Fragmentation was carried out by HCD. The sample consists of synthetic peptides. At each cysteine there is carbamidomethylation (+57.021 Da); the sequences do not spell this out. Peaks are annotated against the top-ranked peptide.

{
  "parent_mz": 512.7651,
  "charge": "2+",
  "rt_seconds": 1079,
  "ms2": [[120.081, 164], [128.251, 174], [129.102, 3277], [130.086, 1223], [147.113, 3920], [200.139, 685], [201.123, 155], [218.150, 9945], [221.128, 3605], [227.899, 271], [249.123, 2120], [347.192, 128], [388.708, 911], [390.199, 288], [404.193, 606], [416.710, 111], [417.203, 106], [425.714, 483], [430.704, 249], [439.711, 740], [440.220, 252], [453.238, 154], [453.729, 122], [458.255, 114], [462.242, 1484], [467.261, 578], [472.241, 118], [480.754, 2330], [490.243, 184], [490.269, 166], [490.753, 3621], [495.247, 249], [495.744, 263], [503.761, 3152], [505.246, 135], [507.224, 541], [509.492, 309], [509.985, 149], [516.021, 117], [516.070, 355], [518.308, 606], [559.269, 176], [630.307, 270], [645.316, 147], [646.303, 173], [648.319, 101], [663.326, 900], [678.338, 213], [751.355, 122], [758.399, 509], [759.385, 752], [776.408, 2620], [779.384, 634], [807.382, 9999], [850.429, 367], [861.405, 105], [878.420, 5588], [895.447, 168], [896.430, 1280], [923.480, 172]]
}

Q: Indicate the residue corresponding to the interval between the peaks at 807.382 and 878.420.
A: The spacing of 71.038 matches alanine (A), whose residue mass is 71.037.

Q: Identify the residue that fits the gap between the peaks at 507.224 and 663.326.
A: Spacing 156.102 -> arginine (R), residue mass 156.101.

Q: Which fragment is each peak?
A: 147.113: y1, 218.150: y2, 347.192: y3, 507.224: y4, 663.326: y5, 776.408: y6, 388.708: y6^2, 923.480: y7, 462.242: y7^2, 249.123: b2, 518.308: b4, 678.338: b5, 807.382: b6, 404.193: b6^2, 878.420: b7, 439.711: b7^2, 129.102: y1-H2O, 130.086: y1-NH3, 200.139: y2-H2O, 201.123: y2-NH3, 645.316: y5-H2O, 646.303: y5-NH3, 758.399: y6-H2O, 759.385: y6-NH3, 453.238: y7-H2O^2, 453.729: y7-NH3^2, 430.704: b7-H2O^2, 221.128: a2, 779.384: a6, 850.429: a7, 503.761: parent-H2O^2, 559.269: int LRCE, 120.081: immonium F

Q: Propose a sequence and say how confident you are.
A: TFLRCEAK (very high, 99%)